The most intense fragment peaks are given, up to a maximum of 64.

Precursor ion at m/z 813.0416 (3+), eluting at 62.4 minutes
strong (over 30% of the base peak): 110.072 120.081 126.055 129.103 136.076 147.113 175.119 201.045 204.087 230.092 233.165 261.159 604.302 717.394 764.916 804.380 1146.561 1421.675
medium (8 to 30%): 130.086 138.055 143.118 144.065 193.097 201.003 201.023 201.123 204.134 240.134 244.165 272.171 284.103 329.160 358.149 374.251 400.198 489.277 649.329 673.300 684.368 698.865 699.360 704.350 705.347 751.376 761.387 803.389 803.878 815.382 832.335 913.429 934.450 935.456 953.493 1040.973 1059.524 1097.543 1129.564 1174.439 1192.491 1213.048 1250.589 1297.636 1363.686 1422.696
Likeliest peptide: (cam)-YHSVC(cam)QSESGVSNDILDDARK (prob. 0.50); YH(cam)SVC(cam)QSESGVSNDILDDARK (prob. 0.20)
The doubt is over which residue is modified.
Measured neutral mass: 2436.103 Da
Fragment annotation under the best match: 110.072 [imm. H] | 129.103 [y1-H2O] | 130.086 [y1-NH3] | 136.076 [imm. Y] | 147.113 [y1] | 193.097 [a1] | 358.149 [b2] | 374.251 [y3] | 489.277 [y4] | 604.302 [y5] | 717.394 [y6] | 803.389 [y15(2+)] | 832.335 [b6] | 1059.524 [y9] | 1129.564 [y10-NH3] | 1146.561 [y10] | 1174.439 [b10-H2O] | 1192.491 [b10]

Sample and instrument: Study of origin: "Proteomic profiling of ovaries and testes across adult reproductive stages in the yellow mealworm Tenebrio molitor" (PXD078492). Taxonomy: Tenebrio molitor. Experimental condition: material: ovary; time: 1 days post-eclosion. The proteins were cleaved with trypsin. The mass spectrometer used was Q Exactive HF, with HCD as the fragmentation method.